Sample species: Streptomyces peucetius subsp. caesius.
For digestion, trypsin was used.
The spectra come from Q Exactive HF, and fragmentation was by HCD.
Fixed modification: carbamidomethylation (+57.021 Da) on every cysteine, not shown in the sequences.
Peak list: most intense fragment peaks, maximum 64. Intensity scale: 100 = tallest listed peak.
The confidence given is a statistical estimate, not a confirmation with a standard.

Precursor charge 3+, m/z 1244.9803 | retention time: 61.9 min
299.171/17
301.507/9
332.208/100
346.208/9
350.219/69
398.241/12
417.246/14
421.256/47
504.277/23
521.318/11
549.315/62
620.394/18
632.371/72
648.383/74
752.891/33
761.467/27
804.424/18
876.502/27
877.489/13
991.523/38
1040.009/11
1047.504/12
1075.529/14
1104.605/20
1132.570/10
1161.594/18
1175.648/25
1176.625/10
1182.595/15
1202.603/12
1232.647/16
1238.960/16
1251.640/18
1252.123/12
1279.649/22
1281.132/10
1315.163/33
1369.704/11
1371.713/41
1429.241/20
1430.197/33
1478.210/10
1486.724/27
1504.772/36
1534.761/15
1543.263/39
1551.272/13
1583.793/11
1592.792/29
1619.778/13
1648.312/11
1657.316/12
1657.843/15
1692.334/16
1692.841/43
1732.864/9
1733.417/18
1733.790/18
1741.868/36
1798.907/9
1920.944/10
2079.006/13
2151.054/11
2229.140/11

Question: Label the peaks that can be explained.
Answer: 346.208: y3 +QAK | 417.246: y4 +A | 504.277: y5 +S | 632.371: y6 +K | 804.424: y8 +GD | 1047.504: y11 +GGE | 1504.772: y15 | 752.891: y15²⁺ | 1619.778: y16 +D | 1732.864: y17 +L | 1920.944: y19 +ST | 2079.006: y21 +SA | 1040.009: y21²⁺ | 1075.529: y22²⁺ +A | 1182.595: y24²⁺ +TL | 1279.649: y26²⁺ +GH | 1315.163: y27²⁺ +A | 1371.713: y28²⁺ +I | 1429.241: y29²⁺ +D | 1486.724: y30²⁺ +D | 1543.263: y31²⁺ +I | 1592.792: y32²⁺ +V | 1692.334: y34²⁺ +AQ | 1741.868: y35²⁺ +V | 1161.594: y35³⁺ | 350.219: b3 +HIV | 421.256: b4 +A | 549.315: b5 +Q | 648.383: b6 +V | 761.467: b7 +I | 876.502: b8 +D | 991.523: b9 +D | 1104.605: b10 +I | 1175.648: b11 +A | 1232.647: b12 +G | 1369.704: b13 +H | 2229.140: b22 | 1551.272: b31²⁺ | 1478.210: y30-NH3²⁺ | 1534.761: y31-NH3²⁺ | 1583.793: y32-H2O²⁺ | 1648.312: y33-NH3²⁺ | 332.208: b3-H2O | 521.318: a5 | 1238.960: p-H2O³⁺ | 299.171: internal VAQ | 398.241: internal VAQV | 1692.841: y34²⁺+i

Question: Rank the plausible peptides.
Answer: HIVAQVIDDIAGHTLASASTLDTSIRGGEGDKSAQAK
Certainty: firm
Alternative assignments: none